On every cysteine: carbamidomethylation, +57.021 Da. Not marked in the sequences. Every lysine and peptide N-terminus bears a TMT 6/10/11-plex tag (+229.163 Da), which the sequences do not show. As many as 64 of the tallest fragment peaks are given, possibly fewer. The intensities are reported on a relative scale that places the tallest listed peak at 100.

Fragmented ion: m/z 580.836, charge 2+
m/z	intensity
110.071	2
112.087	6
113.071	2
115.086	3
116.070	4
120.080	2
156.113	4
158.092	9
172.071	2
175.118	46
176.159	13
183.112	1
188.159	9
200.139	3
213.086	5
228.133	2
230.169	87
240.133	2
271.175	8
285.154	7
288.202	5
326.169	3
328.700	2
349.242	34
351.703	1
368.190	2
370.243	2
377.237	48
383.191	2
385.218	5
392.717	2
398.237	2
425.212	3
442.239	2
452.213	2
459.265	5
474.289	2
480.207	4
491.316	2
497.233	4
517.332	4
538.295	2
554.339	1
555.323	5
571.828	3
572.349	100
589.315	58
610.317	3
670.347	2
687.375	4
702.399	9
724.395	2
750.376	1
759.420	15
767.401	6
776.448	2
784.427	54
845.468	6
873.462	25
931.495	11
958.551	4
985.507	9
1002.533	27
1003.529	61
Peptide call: FPDLGNLR [99%]
Mods: only the fixed ones
Bonds covered: 7 of 7
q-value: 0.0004
Protein: VWFA domain-containing protein (NEMVEDRAFT_v1g207953, A7S7E3)
Taxon: Nematostella vectensis
Precursor neutral mass: 1159.657 Da
Order taken from the database: none
Annotated peaks: 572.349: y5 | 230.169: intact tag | 589.315: b3 | 784.427: y7 | 377.237: b1 | 175.118: y1 | 349.242: a1 | 873.462: b6 | 759.420: b5 | 158.092: y1-NH3 | 702.399: b4 | 271.175: y2-NH3 | 285.154: internal-LGN | 767.401: y7-NH3 | 112.087: immonium R-NH3 | 845.468: a6 | 385.218: y3-NH3 | 288.202: y2 | 555.323: y5-NH3 | 213.086: internal-PD | 459.265: y4 | 687.375: y6 | 497.233: internal-PDLGN | 326.169: internal-PDL | 200.139: internal-NL-CO | 571.828: precursor-H2O++ | 610.317: internal-PDLGNL | 172.071: internal-GN | 670.347: y6-NH3 | 442.239: y4-NH3 | 474.289: b2 | 392.717: y7++ | 398.237: internal-LGNL | 228.133: internal-NL | 120.080: immonium F | 383.191: internal-PDLG

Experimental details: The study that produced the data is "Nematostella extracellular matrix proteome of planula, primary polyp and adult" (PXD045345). The material is from Nematostella vectensis. Recorded for this sample: material: decellularized mesoglea (extracellular matrix). Protease for the digest: trypsin. Spectrometer: Q Exactive.